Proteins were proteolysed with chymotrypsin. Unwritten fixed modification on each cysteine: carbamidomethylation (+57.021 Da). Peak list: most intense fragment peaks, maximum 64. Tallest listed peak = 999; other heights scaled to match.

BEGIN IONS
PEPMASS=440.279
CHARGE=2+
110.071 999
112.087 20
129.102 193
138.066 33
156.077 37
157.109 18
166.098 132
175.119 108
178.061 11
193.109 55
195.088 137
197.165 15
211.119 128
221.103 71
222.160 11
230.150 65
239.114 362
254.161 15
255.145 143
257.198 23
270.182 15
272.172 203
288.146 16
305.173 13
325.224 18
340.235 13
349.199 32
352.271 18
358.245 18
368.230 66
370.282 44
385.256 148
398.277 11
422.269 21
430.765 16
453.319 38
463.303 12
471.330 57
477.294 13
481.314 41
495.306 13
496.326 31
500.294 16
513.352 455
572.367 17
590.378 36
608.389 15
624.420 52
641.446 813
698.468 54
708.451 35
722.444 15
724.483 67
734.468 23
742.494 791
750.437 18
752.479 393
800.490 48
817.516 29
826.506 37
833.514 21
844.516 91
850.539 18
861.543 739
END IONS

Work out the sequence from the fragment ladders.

The neutral mass calculated from the precursor m/z 440.279 and charge 2+ is 878.543 Da.

From the C-terminus, the y series, with water plus one proton (19.018) as its origin:
y1 175.119: +156.101 = R
y2 272.172: +97.053 = P
y3 385.256: +113.084 = L/I
y4 513.352: +128.096 = K
y5 641.446: +128.094 = K
y6 742.494: +101.048 = T
MH+ exceeds the last y ion by 137.06, corresponding to H

b series (read from the N-terminus; start 1.007, a proton):
b2 239.114: +238.107 = possibly H + T
b4 495.306: +256.192 = a gap consistent with K + K
b5 608.389: +113.083 = L/I
(MH+ - H2O) less the final b ion: 253.15 = possibly P + R

The peptide in the match is HTKKLPR, at 878.545 Da by calculation. The masses do not tell L from I, so that choice is not read from the ladders.

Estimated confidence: 99%
Marked peaks: 110.071: immonium H; 112.087: immonium R-NH3; 157.109: y1-H2O+; 175.119: y1+; 211.119: a2+; 221.103: b2-H2O+; 230.150: internal TK; 239.114: b2+; 254.161: y2-H2O+; 255.145: y2-NH3+; 257.198: internal KK; 272.172: y2+; 340.235: internal TKK-H2O; 349.199: b3-H2O+; 358.245: internal TKK; 368.230: y3-NH3+; 370.282: internal KKL; 385.256: y3+; 471.330: internal TKKL; 477.294: b4-H2O+; 495.306: b4+; 496.326: y4-NH3+; 513.352: y4+; 590.378: b5-H2O+; 608.389: b5+; 624.420: y5-NH3+; 641.446: y5+; 724.483: y6-H2O+; 742.494: y6+